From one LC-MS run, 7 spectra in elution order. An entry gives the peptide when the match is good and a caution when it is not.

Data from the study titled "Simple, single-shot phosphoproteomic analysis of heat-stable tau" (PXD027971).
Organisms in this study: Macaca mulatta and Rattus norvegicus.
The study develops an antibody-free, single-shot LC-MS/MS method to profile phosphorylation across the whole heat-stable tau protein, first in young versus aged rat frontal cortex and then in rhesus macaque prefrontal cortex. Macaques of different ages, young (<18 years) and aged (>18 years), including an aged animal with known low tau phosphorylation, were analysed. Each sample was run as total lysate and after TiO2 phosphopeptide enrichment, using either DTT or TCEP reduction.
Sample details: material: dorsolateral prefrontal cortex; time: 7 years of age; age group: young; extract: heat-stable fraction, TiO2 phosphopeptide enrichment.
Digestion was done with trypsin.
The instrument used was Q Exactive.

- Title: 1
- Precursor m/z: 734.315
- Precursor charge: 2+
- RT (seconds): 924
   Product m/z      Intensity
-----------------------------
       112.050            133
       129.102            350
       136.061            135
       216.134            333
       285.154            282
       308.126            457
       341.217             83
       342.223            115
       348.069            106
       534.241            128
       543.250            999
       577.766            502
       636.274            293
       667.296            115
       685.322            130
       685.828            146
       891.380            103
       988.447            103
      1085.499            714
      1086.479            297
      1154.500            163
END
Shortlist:
#1 SKS[Phospho]PPSHSGSSSSR, 0.90
Formula: C54H91N20O26P | Share of listed intensity explained: 65% | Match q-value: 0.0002 | Observed mass: 1466.615 Da | Residues the ladder does not order: S1-K2, S6-H7, S8-R14
Assignments: 667.30 -> y7; 891.38 -> y9; 988.45 -> y10; 1085.50 -> y11; 543.25 -> y11^2; 216.13 -> b2; 534.24 -> y11-18^2; 1154.50 -> y12-98; 577.77 -> y12-98^2; 285.15 -> b3-98; 685.32 -> parent-98^2; 685.83 -> parent-98^2 M+1

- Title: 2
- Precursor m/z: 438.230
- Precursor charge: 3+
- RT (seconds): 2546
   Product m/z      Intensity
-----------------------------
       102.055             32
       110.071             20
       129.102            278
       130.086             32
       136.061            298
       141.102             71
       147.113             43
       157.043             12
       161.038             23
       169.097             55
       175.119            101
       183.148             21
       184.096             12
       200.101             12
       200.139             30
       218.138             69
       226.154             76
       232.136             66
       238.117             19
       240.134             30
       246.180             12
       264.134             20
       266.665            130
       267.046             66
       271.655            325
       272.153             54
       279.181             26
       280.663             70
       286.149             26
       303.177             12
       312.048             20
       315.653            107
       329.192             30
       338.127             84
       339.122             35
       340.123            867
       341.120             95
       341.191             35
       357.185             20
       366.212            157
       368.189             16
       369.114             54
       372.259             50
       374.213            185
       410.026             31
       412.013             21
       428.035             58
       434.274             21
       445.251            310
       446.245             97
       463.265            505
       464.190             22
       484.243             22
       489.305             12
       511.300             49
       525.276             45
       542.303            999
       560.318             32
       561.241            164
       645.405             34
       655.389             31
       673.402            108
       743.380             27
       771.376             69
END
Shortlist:
#1 KPAS[Phospho]PPLPAAQR, 0.99
Formula: C55H94N17O18P | Share of listed intensity explained: 55% | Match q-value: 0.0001 | Observed mass: 1311.668 Da | Residues the ladder does not order: K1-P2, A3-S4
Assignments: 175.12 -> y1; 303.18 -> y2; 374.21 -> y3; 445.25 -> y4; 542.30 -> y5; 271.66 -> y5^2; 655.39 -> y6; 226.15 -> b2; 464.19 -> b4; 561.24 -> b5; 771.38 -> b7; 286.15 -> y2-17; 357.19 -> y3-17; 525.28 -> y5-17; 279.18 -> b3-18; 366.21 -> b4-98; 463.27 -> b5-98; 232.14 -> b5-98^2; 560.32 -> b6-98; 280.66 -> b6-98^2; 673.40 -> b7-98; 743.38 -> a7; 141.10 -> internal PA-28; 169.10 -> internal PA; 200.10 -> internal AQ; 240.13 -> internal PAA; 368.19 -> internal PAAQ

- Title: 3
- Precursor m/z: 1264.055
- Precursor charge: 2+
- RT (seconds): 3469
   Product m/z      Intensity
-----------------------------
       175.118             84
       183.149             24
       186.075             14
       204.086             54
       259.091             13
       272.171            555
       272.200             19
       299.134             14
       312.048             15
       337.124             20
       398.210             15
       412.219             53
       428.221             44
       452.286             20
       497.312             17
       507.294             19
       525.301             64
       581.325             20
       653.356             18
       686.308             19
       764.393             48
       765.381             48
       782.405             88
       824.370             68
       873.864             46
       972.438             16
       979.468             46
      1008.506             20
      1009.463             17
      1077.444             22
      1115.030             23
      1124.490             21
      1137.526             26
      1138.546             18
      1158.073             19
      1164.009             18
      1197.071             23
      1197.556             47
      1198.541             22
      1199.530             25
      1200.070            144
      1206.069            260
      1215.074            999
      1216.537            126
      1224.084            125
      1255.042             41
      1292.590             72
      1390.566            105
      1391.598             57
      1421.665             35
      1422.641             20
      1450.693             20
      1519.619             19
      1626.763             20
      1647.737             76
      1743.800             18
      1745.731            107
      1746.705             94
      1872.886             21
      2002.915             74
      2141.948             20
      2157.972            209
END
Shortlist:
#1 GGSPIIQEPEEPSEHREESS[Phospho]PR, 0.95
Formula: C101H160N31O43P | Share of listed intensity explained: 69% | Observed mass: 2526.095 Da | Residues the ladder does not order: G1-P4, P9-E10, P12-E14, H15-R16, E18-S20
Assignments: 175.12 -> y1; 272.17 -> y2; 1077.44 -> y8; 1390.57 -> y11; 1519.62 -> y12; 1745.73 -> y14; 299.13 -> b4; 412.22 -> b5; 525.30 -> b6; 653.36 -> b7; 782.41 -> b8; 1008.51 -> b10; 1137.53 -> b11; 1450.69 -> b14; 1743.80 -> b16; 1872.89 -> b17; 428.22 -> y4-98; 686.31 -> y6-98; 979.47 -> y8-98; 1292.59 -> y11-98; 1421.67 -> y12-98; 1647.74 -> y14-98; 824.37 -> y14-98^2; 1009.46 -> y17-98^2; 1198.54 -> y20-17^2; 507.29 -> b6-18; 764.39 -> b8-18; 765.38 -> b8-17; 2157.97 -> b20-98; 1215.07 -> parent-98^2; 1255.04 -> parent-18^2; 259.09 -> internal EE; 452.29 -> internal PIIQ; 581.33 -> internal PIIQE

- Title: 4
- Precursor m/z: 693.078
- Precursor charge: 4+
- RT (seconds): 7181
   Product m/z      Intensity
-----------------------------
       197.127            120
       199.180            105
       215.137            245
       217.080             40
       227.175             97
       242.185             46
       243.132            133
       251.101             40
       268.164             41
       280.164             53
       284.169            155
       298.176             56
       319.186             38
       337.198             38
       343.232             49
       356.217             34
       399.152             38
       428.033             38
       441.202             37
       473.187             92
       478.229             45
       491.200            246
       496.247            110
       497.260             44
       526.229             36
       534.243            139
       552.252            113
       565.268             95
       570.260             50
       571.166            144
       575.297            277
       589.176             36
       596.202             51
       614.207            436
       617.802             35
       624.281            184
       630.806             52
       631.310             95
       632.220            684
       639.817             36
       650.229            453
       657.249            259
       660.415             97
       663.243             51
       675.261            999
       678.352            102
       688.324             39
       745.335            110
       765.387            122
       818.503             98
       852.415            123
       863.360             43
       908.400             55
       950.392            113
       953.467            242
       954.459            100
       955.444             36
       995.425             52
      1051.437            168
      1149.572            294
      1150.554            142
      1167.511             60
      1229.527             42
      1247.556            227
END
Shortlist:
#1 LKSEGDDYSATLLEPVTSSLS[Phospho]PDHK, 0.99
Formula: C116H186N29O47P | Share of listed intensity explained: 36% | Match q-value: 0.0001 | Observed mass: 2768.283 Da | Residues the ladder does not order: L1-K2, S3-D7, L12-E14, P15-V16, S19-L20, P22-D23, H24-K25
Assignments: 284.17 -> y2; 496.25 -> y4; 663.24 -> y5; 863.36 -> y7; 950.39 -> y8; 1051.44 -> y9; 526.23 -> y9^2; 1247.56 -> y11; 624.28 -> y11^2; 852.42 -> y15^2; 242.19 -> b2; 745.34 -> b7; 908.40 -> b8; 995.43 -> b9; 1167.51 -> b11; 478.23 -> y4-18; 565.27 -> y5-98; 678.35 -> y6-98; 765.39 -> y7-98; 953.47 -> y9-98; 1149.57 -> y11-98; 1229.53 -> y11-18; 575.30 -> y11-98^2; 639.82 -> y12-98^2; 497.26 -> b5-18; 688.32 -> b13-18^2; 280.16 -> internal PVT-18; 298.18 -> internal PVT; 356.22 -> internal LLE

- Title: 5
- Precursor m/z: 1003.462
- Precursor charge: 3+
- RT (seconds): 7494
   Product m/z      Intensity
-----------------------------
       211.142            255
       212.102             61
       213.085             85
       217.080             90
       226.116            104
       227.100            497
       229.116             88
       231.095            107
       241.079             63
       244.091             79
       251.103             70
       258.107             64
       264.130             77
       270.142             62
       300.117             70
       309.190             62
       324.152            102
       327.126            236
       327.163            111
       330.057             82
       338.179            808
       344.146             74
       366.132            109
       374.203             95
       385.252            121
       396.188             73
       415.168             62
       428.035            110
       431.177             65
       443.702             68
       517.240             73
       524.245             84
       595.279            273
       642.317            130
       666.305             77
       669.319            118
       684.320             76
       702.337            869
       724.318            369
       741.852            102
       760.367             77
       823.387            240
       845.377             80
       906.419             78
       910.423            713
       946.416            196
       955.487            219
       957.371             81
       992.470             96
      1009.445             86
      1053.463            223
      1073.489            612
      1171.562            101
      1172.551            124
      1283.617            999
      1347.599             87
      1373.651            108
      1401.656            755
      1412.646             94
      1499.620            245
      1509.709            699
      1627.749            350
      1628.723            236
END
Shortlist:
#1 AELS[Phospho]YRGPVSETEPEPLYSVEAADYR, 0.90
Formula: C129H195N32O49P | Share of listed intensity explained: 73% | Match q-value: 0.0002 | Protein's organism: Macaca mulatta | Observed mass: 3007.364 Da | Residues the ladder does not order: A1-V9, S10-E13, P16-L17, A23-D24, Y25-R26
Assignments: 338.18 -> y2; 524.25 -> y4; 595.28 -> y5; 724.32 -> y6; 823.39 -> y7; 910.42 -> y8; 1073.49 -> y9; 1283.62 -> y11; 642.32 -> y11^2; 1412.65 -> y12; 1509.71 -> y13; 1053.46 -> b9; 1499.62 -> b13; 702.34 -> b6-98; 955.49 -> b9-98; 1171.56 -> b11-98; 1401.66 -> b13-98; 1627.75 -> b15-98; 211.14 -> internal PL; 213.09 -> internal ET-18; 217.08 -> internal SE; 227.10 -> internal EP; 229.12 -> internal VE; 231.10 -> internal ET; 251.10 -> internal YS; 258.11 -> internal AAD; 324.15 -> internal PEP; 374.20 -> internal PLY

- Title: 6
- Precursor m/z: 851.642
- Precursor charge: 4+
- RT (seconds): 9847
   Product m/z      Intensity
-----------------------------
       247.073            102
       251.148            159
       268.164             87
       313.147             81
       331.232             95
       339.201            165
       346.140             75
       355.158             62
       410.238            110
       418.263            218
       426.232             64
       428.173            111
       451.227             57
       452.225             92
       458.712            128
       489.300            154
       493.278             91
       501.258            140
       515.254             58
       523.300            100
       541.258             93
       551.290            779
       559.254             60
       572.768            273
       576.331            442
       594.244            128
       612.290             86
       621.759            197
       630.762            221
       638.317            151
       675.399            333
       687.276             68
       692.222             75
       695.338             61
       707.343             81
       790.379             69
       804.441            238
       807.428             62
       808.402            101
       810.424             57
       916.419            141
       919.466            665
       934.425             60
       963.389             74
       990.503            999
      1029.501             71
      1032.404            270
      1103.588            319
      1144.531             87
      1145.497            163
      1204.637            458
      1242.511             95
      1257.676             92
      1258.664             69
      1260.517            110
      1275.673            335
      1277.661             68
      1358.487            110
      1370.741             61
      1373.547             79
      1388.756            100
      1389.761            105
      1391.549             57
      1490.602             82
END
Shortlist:
#1 HLSNVSS[Phospho]TGS[Phospho]IDMVDSPQLATLADEVSASLAK, 0.65
#2 HLSNVSST[Phospho]GS[Phospho]IDMVDSPQLATLADEVSASLAK, 0.20
#3 HLSNVS[Phospho]STGS[Phospho]IDMVDSPQLATLADEVSASLAK, 0.05
The fragments leave the site open.
Observed mass: 3402.539 Da
Assignments under the best match: 331.23 -> y3; 418.26 -> y4; 489.30 -> y5; 576.33 -> y6; 675.40 -> y7; 804.44 -> y8; 919.47 -> y9; 990.50 -> y10; 1103.59 -> y11; 1204.64 -> y12; 1275.67 -> y13; 1388.76 -> y14; 807.43 -> y16^2; 251.15 -> b2; 452.23 -> b4; 551.29 -> b5; 638.32 -> b6; 963.39 -> b9; 1358.49 -> b12; 1370.74 -> y14-18; 707.34 -> b7-98; 1032.40 -> b10-98; 1145.50 -> b11-98; 1260.52 -> b12-98; 630.76 -> b12-98^2; 1391.55 -> b13-98; 247.07 -> internal DM; 313.15 -> internal SPQ; 339.20 -> internal PQL; 346.14 -> internal DMV; 410.24 -> internal PQLA; 426.23 -> internal SPQL; 428.17 -> internal DSPQ; 1389.76 -> y14 M+1

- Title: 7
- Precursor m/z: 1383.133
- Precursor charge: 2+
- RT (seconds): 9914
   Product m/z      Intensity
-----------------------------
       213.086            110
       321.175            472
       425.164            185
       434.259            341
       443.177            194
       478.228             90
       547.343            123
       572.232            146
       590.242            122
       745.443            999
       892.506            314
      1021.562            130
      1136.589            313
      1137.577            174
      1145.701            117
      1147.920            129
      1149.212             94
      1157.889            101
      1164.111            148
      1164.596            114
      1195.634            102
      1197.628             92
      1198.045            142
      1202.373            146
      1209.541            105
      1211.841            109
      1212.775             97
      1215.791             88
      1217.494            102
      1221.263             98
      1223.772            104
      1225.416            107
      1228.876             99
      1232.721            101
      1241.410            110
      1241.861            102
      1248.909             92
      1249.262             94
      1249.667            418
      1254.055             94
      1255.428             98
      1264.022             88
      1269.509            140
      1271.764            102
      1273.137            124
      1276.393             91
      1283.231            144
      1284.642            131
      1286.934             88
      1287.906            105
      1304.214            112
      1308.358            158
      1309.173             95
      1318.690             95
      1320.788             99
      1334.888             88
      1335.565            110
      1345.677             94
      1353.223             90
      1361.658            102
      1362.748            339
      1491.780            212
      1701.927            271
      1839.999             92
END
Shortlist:
#1 ETETFSDSS[Phospho]PIEIIDEFPTLISSK, 0.55
#2 ETETFSDS[Phospho]SPIEIIDEFPTLISSK, 0.15
#3 ETETFS[Phospho]DSSPIEIIDEFPTLISSK, 0.10
#4 ETET[Phospho]FSDSSPIEIIDEFPTLISSK, 0.05
#5 something else, 0.15
The fragments leave the site open.
Observed mass: 2764.251 Da
Assignments under the best match: 321.18 -> y3; 434.26 -> y4; 547.34 -> y5; 745.44 -> y7; 892.51 -> y8; 1021.56 -> y9; 1136.59 -> y10; 1249.67 -> y11; 1362.75 -> y12; 1491.78 -> y13; 1701.93 -> y15; 213.09 -> b2-18; 443.18 -> b4-18; 590.24 -> b5-18